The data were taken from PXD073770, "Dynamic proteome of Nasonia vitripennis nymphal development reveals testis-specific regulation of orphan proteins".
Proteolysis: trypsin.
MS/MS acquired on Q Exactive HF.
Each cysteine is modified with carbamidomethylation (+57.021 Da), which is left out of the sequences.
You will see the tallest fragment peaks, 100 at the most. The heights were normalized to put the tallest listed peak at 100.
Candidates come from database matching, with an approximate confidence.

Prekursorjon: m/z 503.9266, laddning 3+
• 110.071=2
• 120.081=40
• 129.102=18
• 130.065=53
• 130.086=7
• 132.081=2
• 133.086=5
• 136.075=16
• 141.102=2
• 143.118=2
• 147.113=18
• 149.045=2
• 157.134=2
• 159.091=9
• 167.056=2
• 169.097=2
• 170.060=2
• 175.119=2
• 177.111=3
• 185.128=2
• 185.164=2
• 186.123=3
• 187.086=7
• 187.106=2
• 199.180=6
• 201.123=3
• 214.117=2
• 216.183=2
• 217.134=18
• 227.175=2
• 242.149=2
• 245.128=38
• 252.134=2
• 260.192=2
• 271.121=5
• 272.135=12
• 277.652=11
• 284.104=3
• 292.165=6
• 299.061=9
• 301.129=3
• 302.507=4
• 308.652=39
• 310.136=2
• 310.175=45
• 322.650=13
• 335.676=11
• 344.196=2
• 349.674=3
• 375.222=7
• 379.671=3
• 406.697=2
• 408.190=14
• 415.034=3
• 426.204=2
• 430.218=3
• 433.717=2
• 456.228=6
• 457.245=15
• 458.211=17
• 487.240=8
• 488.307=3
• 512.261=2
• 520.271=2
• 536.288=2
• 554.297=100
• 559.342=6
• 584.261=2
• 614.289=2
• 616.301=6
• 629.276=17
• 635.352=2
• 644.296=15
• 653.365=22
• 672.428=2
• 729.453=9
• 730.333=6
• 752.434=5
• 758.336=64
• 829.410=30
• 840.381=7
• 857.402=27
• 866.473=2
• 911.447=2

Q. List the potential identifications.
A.
#1 RDWWNVVPFYK 0.99

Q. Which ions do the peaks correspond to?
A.
120.08 imm(F)
129.10 y1-H2O
130.09 y1-NH3
136.08 imm(Y)
147.11 y1
159.09 imm(W)
186.12 internal-NV-CO
214.12 internal-NV
217.13 internal-PF-CO
245.13 internal-PF
272.14 b2
277.65 y4(2+)
292.17 y2-H2O
301.13 internal-WN
310.18 y2
322.65 b4(2+)
344.20 internal-VPF
379.67 b5(2+)
408.19 internal-PFY
430.22 a3
457.25 y3
458.21 b3
536.29 y4-H2O
554.30 y4
616.30 a4
644.30 b4
653.37 y5
752.43 y6
758.34 b5
829.41 a6
840.38 b6-NH3
857.40 b6
866.47 y7

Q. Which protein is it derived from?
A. Uncharacterized protein (A0A7M7TCF4), residues 330 to 340 (other genes whose proteins hold it: 2).

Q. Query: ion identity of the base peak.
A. The m/z 554.297 peak is y4, meaning the last 4 residues (PFYK), charge 1+.

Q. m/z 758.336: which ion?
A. Ion b5 is the peak at m/z 758.336: the first 5 residues (RDWWN), charge 1+.